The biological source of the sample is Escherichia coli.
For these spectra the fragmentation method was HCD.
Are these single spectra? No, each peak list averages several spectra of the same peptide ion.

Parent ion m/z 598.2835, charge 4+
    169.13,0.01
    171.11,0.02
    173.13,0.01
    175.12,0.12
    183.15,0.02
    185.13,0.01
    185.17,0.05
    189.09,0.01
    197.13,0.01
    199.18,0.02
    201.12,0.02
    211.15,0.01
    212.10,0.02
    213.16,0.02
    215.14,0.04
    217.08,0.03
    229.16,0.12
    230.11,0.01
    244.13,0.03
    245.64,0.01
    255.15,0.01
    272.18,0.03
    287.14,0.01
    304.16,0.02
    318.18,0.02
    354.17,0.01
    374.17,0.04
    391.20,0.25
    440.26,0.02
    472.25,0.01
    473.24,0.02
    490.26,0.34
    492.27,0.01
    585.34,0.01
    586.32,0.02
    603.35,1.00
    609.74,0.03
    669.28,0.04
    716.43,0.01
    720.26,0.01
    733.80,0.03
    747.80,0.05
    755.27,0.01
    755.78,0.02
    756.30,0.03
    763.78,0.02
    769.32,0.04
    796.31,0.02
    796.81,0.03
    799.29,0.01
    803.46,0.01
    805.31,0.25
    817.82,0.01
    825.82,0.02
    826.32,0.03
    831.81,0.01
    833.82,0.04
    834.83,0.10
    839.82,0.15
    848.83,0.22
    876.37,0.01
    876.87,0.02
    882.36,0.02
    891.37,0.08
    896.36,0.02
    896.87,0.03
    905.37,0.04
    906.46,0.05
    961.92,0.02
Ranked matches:
#1 VAFM(ox)PWNGYNFEDSILVSER | 70%
#2 VAFMPW(ox)NGYNFEDSILVSER | 20%
The site of the modification is ambiguous.
Protein: DNA-directed RNA polymerase subunit beta (rpoB, P0A8V2)
Position in protein: 802-821
Protein's organism: Escherichia coli
Annotated peaks for the leading candidate: y1 +R 175.12; y2 +E 304.16; y3 +S 391.20; y4 +V 490.26; y4++ 245.64; y5 +L 603.35; y6 +I 716.43; b2 +VA 171.11; b3 +F 318.18; y2-NH3 287.14; y3-NH3 374.17; y4-H2O 472.25; y4-NH3 473.24; y5-H2O 585.34; y5-NH3 586.32; int. SI-CO 173.13; int. LV-CO 185.17; int. SE-CO 189.09; int. SI 201.12; int. LV 213.16; int. SE 217.08